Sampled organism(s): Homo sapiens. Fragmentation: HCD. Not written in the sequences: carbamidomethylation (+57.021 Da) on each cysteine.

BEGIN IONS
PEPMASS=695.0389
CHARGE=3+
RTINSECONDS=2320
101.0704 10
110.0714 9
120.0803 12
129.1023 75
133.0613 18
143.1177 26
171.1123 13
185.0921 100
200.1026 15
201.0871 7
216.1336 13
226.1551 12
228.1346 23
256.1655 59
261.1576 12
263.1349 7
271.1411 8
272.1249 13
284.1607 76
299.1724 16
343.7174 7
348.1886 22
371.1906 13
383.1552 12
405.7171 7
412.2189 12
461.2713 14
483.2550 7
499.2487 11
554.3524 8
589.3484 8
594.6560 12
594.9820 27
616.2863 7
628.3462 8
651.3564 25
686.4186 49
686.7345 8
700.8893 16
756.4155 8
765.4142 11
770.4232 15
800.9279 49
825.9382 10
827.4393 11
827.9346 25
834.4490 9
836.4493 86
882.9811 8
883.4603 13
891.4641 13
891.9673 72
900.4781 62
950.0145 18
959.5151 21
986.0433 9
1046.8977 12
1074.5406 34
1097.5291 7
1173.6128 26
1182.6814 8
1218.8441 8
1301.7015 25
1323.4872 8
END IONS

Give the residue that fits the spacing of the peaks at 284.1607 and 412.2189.
The separation is 128.0582, consistent with glutamine (Q) at residue mass 128.0586.

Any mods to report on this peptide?
Yes; acetylation on the N-terminus.

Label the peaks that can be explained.
| m/z | ion |
|---|---|
| 101.07 | Q immonium |
| 133.06 | y1 |
| 143.12 | int. AV-CO |
| 171.11 | int. AV |
| 185.09 | b2 |
| 200.10 | int. QA |
| 201.09 | int. AE |
| 216.13 | int. SK |
| 226.16 | int. PK |
| 228.13 | int. VQ |
| 256.17 | a3 |
| 261.16 | y2 |
| 271.14 | int. QAA |
| 272.12 | int. AAE |
| 284.16 | b3 |
| 299.17 | int. AVQ |
| 343.72 | y6++ |
| 348.19 | y3 |
| 371.19 | int. AAEV |
| 412.22 | b4 |
| 461.27 | y4 |
| 483.26 | b5 |
| 651.36 | y12++ |
| 686.42 | y6 |
| 700.89 | y13++ |
| 756.42 | y14-H2O++ |
| 765.41 | y14++ |
| 800.93 | y15++ |
| 827.44 | y16-H2O++ |
| 827.93 | y16-NH3++ |
| 836.45 | y16++ |
| 891.46 | y17-H2O++ |
| 891.97 | y17-NH3++ |
| 900.48 | y17++ |
| 950.01 | y18++ |
| 959.52 | y9 |
| 1074.54 | y10 |
| 1173.61 | y11 |
| 1301.70 | y12 |

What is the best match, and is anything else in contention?
(+42.01)-AAVQAAEVKVDGSEPKLSKN - almost certain, 99%

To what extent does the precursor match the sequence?
The expected m/z is 695.0392, making the error -0.4 ppm.

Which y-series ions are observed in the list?
y1, y2, y3, y4, y6, y9, y10, y11, y12, y13, y14, y15, y16, y17 and y18.

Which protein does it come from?
Lysine--tRNA ligase (KARS1, Q15046), residues 2 to 21.

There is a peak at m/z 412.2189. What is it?
You are looking at b4 at m/z 412.2189, which corresponds to the first 4 residues (AAVQ), charge 1+.